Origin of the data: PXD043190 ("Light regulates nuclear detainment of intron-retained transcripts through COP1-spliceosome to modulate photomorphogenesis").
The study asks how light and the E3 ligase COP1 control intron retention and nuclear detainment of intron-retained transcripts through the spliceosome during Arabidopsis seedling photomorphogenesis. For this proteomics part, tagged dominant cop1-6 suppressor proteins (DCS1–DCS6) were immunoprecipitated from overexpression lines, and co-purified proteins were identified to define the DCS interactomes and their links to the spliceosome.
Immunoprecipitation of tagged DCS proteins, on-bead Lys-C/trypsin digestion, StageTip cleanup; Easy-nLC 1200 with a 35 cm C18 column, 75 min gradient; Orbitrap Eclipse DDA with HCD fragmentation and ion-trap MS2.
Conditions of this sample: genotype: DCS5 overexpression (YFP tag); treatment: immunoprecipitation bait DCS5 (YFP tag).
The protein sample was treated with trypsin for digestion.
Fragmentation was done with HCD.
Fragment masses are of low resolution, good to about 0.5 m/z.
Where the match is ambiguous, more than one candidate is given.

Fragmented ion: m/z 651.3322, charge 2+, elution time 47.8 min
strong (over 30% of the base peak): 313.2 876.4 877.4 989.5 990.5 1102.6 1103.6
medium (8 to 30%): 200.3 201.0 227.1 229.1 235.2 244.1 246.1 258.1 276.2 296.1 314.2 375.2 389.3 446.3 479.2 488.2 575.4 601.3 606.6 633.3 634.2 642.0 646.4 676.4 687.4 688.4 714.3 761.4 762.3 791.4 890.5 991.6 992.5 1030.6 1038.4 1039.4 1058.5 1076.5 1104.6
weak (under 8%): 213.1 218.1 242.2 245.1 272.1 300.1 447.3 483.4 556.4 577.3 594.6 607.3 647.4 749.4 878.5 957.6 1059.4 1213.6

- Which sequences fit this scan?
  #1 AQLIDDAEGLEK (confidence 99%)

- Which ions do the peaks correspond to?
  y2 276.2, y3 389.3, y4 446.3, y5 575.4, y6 646.4, y7 761.4, y8 876.4, y9 989.5, y10 1102.6, b3 313.2, y2-H2O 258.1, y11-NH3 1213.6, y4 M+1 447.3, y6 M+1 647.4, y7 M+1 762.3, y8 M+1 877.4, y9 M+1 990.5, y10 M+1 1103.6

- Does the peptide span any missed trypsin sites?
  Count: 0.

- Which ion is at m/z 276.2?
  The peak at m/z 276.2 is y2: the last 2 residues (EK), charge 1+.

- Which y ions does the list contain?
  y2, y3, y4, y5, y6, y7, y8, y9 and y10.

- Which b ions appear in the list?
  b3.